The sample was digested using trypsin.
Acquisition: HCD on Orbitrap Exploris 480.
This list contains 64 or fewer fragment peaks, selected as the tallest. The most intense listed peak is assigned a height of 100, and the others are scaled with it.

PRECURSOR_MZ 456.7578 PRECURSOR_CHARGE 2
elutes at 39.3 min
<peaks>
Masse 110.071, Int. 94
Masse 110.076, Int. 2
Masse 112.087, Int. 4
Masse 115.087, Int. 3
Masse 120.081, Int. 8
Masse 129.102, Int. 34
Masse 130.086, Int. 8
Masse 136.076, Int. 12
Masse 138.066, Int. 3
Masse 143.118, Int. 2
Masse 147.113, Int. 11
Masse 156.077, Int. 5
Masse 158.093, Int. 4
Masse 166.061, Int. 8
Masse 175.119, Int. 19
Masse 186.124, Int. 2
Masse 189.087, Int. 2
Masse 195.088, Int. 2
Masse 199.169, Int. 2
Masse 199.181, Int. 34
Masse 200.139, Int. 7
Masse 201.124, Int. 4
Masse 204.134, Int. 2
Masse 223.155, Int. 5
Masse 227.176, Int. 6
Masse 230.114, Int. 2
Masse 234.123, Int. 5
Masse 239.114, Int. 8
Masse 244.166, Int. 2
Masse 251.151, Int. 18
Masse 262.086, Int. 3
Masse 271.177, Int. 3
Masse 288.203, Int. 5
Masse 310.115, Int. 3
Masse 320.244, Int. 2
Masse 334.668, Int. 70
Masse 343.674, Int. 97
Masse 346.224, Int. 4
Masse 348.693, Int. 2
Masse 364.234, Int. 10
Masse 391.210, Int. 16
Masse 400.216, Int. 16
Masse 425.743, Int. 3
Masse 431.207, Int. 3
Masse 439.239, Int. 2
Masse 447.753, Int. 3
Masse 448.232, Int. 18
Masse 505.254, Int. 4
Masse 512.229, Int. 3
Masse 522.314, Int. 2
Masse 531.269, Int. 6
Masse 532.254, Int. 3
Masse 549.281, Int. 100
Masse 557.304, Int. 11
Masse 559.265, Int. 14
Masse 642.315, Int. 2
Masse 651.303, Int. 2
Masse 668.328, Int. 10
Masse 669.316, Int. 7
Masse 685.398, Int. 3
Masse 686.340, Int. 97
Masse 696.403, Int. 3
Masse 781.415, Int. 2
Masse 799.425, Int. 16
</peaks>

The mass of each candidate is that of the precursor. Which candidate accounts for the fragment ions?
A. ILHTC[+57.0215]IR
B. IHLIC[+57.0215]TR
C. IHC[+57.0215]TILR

A. A count of matched b and y ions gives 10 for A, 6 for B and 6 for C.

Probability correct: 99%
Peak labels: {"imm. H": 110.071, "imm. R-NH3": 112.087, "y1-NH3+": 158.093, "y1+": 175.119, "a2+": 199.181, "internal-LH-CO": 223.155, "b2+": 227.176, "internal-HT": 239.114, "internal-LH": 251.151, "internal-TC[+57.0215]": 262.086, "y2-NH3+": 271.177, "y2+": 288.203, "y5-H2O++": 334.668, "y5++": 343.674, "b3-H2O+": 346.224, "b3+": 364.234, "y6-H2O++": 391.210, "y6++": 400.216, "y3-NH3+": 431.207, "precursor-H2O++": 447.753, "y3+": 448.232, "internal-LHTC[+57.0215]": 512.229, "y4-H2O+": 531.269, "y4-NH3+": 532.254, "y4+": 549.281, "y5-H2O+": 668.328, "y5-NH3+": 669.316, "y5+": 686.340, "y6-H2O+": 781.415, "y6+": 799.425}